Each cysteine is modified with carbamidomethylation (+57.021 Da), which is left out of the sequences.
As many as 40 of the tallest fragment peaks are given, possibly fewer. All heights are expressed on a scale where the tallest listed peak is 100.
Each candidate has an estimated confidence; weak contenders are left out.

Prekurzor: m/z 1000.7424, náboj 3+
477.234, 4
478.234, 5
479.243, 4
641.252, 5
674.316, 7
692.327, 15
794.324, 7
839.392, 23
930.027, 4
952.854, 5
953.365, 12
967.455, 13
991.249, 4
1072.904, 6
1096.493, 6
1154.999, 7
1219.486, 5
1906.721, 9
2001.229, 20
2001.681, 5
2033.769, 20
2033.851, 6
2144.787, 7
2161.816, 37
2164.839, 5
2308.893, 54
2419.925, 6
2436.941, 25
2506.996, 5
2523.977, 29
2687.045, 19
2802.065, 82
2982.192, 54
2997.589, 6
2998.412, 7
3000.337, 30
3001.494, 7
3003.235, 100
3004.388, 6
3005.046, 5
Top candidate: VVDYSQFQESDDADEDY(+79.97)GRDSGPPTK
Certainty: strong
Modifications: phosphorylation on Y17; Formula: C123H179N32O54P; Matched intensity: 54%; Protein match: Nuclear ubiquitous casein and cyclin-dependent kinase substrate 1 (NUCKS1, Q9H1E3); Position in protein: 10-35; Species: Homo sapiens; Measured neutral mass: 2999.205 Da; Order taken from the database: S10-D12, A13-K26
Fragment ions:
b4: 477.23
b6-H2O: 674.32
b6: 692.33
y14^2+: 794.32
b7: 839.39
y17^2+: 952.85
b8: 967.46
y19-NH3^2+: 1072.90
b9: 1096.49
y18: 2033.77
y19-NH3: 2144.79
y19: 2161.82
y20: 2308.89
y21-NH3: 2419.93
y21: 2436.94
y22: 2523.98
y23: 2687.05
y24: 2802.07

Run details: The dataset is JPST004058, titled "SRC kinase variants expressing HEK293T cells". Sample: Homo sapiens. Recorded for this sample: strain: HEK293T; material: cell lysate; extract: TiO2 phosphopeptide enrichment. Digestion was done with trypsin.